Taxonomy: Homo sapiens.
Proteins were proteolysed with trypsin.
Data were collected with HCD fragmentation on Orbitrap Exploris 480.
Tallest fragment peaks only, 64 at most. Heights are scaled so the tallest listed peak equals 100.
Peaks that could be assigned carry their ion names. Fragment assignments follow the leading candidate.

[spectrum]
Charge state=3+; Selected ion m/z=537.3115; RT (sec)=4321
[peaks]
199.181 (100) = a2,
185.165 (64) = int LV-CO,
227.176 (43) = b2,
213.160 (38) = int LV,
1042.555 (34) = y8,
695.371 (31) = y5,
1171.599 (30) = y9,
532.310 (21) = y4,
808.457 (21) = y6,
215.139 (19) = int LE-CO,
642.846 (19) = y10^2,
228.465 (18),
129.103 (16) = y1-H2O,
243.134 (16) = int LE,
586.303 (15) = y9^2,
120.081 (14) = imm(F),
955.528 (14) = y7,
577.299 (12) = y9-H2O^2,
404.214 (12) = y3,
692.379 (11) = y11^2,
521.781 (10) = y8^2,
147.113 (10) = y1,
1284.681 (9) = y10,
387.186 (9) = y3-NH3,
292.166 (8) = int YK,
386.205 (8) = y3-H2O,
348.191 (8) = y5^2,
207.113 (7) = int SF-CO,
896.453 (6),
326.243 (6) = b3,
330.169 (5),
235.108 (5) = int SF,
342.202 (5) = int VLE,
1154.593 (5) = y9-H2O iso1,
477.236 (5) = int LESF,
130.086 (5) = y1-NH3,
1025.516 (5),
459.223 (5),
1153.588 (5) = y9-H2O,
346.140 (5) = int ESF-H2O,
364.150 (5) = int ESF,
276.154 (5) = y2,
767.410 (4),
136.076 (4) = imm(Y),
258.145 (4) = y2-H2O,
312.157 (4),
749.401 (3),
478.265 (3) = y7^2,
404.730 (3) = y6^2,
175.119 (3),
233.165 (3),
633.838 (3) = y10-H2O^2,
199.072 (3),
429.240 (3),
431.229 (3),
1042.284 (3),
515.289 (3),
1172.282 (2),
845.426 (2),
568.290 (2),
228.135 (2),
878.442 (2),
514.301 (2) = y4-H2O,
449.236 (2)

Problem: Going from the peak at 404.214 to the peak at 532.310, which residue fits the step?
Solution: A difference of 128.096 is observed; it matches lysine (K), residue mass 128.095.

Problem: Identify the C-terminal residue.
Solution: Lysine (K).

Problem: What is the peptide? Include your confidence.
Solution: LLVLESFLYKQEK (very high, 99%)

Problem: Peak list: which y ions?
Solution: y1, y2, y3, y4, y5, y6, y7, y8, y9, y10 and y11.